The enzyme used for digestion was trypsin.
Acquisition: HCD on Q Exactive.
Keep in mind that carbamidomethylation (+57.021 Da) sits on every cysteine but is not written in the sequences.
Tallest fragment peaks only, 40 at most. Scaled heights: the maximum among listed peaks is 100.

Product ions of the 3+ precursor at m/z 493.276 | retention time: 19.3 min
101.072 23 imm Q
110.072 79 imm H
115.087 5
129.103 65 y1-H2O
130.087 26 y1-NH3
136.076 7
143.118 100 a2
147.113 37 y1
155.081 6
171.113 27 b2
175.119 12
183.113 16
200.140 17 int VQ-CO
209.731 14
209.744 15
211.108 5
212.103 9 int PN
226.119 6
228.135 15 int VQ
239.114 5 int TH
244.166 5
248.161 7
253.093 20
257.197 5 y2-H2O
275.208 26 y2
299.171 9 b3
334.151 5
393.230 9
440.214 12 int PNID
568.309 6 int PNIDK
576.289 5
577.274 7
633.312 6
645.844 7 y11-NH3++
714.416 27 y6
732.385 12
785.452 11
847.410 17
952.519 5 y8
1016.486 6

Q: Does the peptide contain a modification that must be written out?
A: None to report.

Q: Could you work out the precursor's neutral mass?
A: The calculation (m/z − 1.00728) × 3 returns 1476.806 Da.

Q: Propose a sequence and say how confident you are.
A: AVQVQTHPNIDKK
Match confidence: high

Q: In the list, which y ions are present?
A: y1, y2, y6 and y8.

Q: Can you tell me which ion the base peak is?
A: The ion observed at m/z 143.118 is a2. It represents the first 2 residues (AV), charge 1+, minus CO.